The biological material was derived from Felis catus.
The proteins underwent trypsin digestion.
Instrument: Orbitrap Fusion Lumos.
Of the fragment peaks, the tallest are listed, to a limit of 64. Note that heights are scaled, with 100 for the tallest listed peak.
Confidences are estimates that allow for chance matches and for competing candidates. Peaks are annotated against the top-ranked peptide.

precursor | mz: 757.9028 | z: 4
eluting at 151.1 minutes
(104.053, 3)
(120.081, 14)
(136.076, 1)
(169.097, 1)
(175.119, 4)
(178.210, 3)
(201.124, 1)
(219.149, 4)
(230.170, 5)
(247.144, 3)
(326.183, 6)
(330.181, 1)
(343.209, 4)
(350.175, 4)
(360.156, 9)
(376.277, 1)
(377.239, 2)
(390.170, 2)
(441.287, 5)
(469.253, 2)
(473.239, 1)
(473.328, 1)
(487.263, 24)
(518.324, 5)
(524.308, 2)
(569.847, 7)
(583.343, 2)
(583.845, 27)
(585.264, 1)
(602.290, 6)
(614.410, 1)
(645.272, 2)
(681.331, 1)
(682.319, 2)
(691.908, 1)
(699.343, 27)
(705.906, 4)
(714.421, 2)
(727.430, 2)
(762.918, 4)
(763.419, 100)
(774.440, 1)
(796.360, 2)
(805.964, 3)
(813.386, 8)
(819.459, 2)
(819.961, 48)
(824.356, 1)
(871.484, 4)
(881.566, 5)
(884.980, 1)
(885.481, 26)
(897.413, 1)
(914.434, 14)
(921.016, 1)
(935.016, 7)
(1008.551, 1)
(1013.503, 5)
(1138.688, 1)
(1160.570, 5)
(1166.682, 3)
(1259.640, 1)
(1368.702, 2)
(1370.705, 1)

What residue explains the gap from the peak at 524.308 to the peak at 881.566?
Subtraction gives 357.258, which matches the residue mass of lysine (K) with a TMT 6/10/11-plex tag (357.258).

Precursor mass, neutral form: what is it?
In daltons, 3027.582, from (m/z − 1.00728) × 4.

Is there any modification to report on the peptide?
Affirmative: a TMT 6/10/11-plex tag on the N-terminus and a TMT 6/10/11-plex tag on K3.

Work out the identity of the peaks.
ion	m/z
y_1	175.119
y_3	343.209
y_5	487.263
y_6	602.290
y_7	699.343
y_7++	350.175
y_8	813.386
y_9	914.434
y_10	1013.503
y_11	1160.570
y_12	1259.640
b_1	377.239
b_2	524.308
b_3	881.566
b_3++	441.287
b_5++	518.324
b_6	1166.682
b_6++	583.845
b_8++	705.906
b_9++	763.419
b_10++	819.961
b_11++	885.481
b_12++	935.016
b_13++	1008.551
y_3-NH3	326.183
y_5-H2O	469.253
y_6-NH3	585.264
y_7-H2O	681.331
y_7-NH3	682.319
y_8-NH3	796.360
y_9-NH3	897.413
a_6	1138.688
int. PA	169.097
int. VT	201.124
int. VF-CO	219.149
int. VF	247.144
int. PFD	360.156
int. PFDL	473.239
int. PGMPFD	645.272
imm(M)	104.053
imm(F)	120.081
tag ion	230.170

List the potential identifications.
(+229.16)-FFK(+229.16)PGMPFDLMVFVTNPDGSPAR - 99%

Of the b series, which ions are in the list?
b1, b2, b3, b5, b6, b8, b9, b10, b11, b12 and b13.

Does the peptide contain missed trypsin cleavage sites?
None were missed.

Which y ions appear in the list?
y1, y3, y5, y6, y7, y8, y9, y10, y11 and y12.